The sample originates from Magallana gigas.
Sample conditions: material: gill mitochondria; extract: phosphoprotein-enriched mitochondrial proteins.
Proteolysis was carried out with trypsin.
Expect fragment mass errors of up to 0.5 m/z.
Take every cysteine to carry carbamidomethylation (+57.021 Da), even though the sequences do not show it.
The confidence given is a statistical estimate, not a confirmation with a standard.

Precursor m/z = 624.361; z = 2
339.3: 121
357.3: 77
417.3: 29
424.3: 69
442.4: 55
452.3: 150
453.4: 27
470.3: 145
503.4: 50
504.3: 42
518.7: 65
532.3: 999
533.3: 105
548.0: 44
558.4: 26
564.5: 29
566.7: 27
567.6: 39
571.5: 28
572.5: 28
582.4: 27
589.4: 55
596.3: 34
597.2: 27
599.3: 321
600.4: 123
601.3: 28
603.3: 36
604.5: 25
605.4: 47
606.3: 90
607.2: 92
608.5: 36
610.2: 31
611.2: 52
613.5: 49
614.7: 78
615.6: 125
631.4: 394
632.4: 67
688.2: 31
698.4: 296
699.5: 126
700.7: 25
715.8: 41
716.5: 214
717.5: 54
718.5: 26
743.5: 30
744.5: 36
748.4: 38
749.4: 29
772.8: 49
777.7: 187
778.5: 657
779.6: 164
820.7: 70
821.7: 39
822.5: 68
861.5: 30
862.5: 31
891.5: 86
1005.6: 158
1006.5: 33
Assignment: EINLFVPFLR
Confidence: 0.99
PTMs: none
Elemental formula: C61H94N14O14
Calculated monoisotopic mass: 1246.7074 Da
Matched intensity: 69%
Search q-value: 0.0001
Residues the ladder does not order: E1-I2, P7-R10
Marked peaks: y4 at 532.3; y5 at 631.4; y6 at 778.5; y7 at 891.5; y8 at 1005.6; b3 at 357.3; b4 at 470.3; b6 at 716.5; y3-18 at 417.3; b3-18 at 339.3; b4-18 at 452.3; b5-18 at 599.3; b6-18 at 698.4; a4 at 442.4; a5 at 589.4; precursor-18(2+) at 615.6; y4 isotope at 533.3; y5 isotope at 632.4; b6-18 isotope at 699.5; b6 isotope at 717.5; y6 isotope at 779.6; y8 isotope at 1006.5